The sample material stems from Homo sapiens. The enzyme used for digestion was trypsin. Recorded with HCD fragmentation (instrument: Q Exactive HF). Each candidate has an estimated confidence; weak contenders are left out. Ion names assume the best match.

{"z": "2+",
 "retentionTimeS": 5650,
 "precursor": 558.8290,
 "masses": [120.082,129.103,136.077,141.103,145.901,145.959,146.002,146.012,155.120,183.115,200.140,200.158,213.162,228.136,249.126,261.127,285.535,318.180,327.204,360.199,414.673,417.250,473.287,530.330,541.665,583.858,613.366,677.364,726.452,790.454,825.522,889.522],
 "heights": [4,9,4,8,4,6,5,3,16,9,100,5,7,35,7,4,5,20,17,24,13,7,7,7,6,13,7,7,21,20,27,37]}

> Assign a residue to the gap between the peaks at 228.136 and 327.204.
Between the peaks lies a gap of 99.068, matching valine (V), for which the residue mass is 99.068.

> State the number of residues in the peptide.
10 residues in total.

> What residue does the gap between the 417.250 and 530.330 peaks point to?
The interval measures 113.080 and matches leucine or isoleucine (L/I), residue mass 113.084.

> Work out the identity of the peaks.
318.180,y3 +GNK
417.250,y4 +V
530.330,y5 +L
677.364,y6 +M[+15.9949]
790.454,y7 +I
889.522,y8 +V
228.136,b2 +NI
327.204,b3 +V
129.103,y1-H2O
613.366,y6-CH4SO
726.452,y7-CH4SO
825.522,y8-CH4SO
200.140,a2
213.162,IV internal
261.127,IM[+15.9949] internal
360.199,VIM[+15.9949] internal

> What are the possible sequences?
NIVIM[+15.9949]LVGNK
Match probability: 99%

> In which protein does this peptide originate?
Ras-related protein Rab-11B (RAB11B, Q15907), residues 116 to 125; the same sequence is also encoded elsewhere (other genes: 1).

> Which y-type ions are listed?
y3, y4, y5, y6, y7 and y8.